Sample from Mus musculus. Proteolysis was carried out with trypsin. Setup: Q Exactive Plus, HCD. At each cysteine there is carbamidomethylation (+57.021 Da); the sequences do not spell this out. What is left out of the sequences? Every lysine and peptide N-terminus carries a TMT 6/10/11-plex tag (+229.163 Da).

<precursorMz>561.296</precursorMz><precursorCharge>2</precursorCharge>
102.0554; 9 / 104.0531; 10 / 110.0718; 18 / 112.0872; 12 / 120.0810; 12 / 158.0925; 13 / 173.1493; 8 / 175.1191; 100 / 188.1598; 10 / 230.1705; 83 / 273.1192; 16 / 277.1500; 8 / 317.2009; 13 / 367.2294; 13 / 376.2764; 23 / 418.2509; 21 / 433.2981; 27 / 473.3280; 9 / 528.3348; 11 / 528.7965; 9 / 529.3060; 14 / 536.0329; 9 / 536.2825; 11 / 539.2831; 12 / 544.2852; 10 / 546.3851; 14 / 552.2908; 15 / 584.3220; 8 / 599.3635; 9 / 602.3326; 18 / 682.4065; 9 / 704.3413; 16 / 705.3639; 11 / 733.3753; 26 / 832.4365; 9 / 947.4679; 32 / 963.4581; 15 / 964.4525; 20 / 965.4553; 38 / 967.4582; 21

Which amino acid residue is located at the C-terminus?
Arginine, R.

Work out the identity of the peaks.
mz,ion
175.1191,y1
704.3413,y6
317.2009,b1
418.2509,b2
602.3326,b4
733.3753,b5
832.4365,b6
947.4679,b7
158.0925,y1-NH3
273.1192,y2-NH3
584.3220,b4-H2O
552.2908,p-H2O 2+
104.0531,imm. M
112.0872,imm. R-NH3
230.1705,whole tag

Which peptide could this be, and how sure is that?
* STPSMVDR: 99%

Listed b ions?
b1, b2, b4, b5, b6 and b7.

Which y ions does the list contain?
y1 and y6.